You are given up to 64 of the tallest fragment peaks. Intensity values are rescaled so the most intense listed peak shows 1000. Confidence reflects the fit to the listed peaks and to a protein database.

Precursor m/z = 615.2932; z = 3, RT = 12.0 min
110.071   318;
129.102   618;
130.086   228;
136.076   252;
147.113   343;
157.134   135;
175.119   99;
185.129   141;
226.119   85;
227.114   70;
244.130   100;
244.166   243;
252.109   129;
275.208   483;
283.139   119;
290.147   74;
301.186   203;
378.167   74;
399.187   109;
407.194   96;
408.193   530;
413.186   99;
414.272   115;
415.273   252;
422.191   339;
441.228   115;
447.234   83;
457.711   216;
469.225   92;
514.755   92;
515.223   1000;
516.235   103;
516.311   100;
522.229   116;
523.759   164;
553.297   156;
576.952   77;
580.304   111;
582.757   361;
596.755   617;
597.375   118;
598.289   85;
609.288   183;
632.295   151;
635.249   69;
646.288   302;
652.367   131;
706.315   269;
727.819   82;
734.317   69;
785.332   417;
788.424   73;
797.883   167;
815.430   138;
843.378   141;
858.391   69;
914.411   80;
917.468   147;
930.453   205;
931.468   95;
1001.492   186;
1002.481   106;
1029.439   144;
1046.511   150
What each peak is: 515.223 -> b9++, 129.102 -> y1-H2O+, 596.755 -> b10++, 275.208 -> y2+, 785.332 -> b13++, 147.113 -> y1+, 422.191 -> b7++, 110.071 -> H immonium, 646.288 -> b11++, 706.315 -> b6+, 136.076 -> Y immonium, 130.086 -> y1-NH3+, 457.711 -> b8++, 930.453 -> y7+, 1001.492 -> y8+, 609.288 -> parent-H2O+++, 553.297 -> y4+, 1029.439 -> b9+, 843.378 -> b7+, 815.430 -> y6+, 652.367 -> y5+, 522.229 -> b4+, 244.130 -> DK internal, 413.186 -> b7-H2O++, 407.194 -> YDK internal, 727.819 -> b12++, 914.411 -> b8+, 576.952 -> y14+++, 378.167 -> DYV internal
Interpretation: DSYRPSHADYVYDKK - 99%
Modified residues: none
Elemental formula: C82H118N22O27
Calculated monoisotopic mass: 1842.8537 Da
Share of listed intensity explained: 61%
Organism: Cellulophaga lytica

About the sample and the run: The study covers Cellulophaga lytica and Pseudosulfitobacter pseudonitzschiae. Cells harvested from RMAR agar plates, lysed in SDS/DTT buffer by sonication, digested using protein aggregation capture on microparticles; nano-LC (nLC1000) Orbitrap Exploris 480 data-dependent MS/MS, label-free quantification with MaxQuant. The proteins underwent trypsin digestion. Tandem mass spectra were obtained on Orbitrap Exploris 480 by means of HCD fragmentation.